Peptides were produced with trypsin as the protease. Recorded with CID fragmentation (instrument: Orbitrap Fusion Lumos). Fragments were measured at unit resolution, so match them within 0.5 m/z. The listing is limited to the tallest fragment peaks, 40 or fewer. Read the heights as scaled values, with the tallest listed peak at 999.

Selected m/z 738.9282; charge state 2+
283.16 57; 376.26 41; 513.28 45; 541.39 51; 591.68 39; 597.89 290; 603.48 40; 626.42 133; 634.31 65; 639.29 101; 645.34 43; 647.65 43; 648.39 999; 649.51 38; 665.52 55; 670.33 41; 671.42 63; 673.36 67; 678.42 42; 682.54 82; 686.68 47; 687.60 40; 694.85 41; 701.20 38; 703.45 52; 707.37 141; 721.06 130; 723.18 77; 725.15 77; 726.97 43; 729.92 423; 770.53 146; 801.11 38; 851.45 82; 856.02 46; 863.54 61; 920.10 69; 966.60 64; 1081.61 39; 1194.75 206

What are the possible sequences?
- [TMT6plex]-VALIGSPVDLTY, 99%

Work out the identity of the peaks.
| m/z | ion |
|---|---|
| 283.16 | y2 |
| 513.28 | b3 |
| 626.42 | b4 |
| 665.52 | b5-H2O |
| 707.37 | y6 |
| 729.92 | p-H2O++ |
| 770.53 | b6 |
| 851.45 | y8 |
| 966.60 | b8 |
| 1081.61 | b9 |
| 1194.75 | b10 |

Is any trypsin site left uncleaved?
It has none.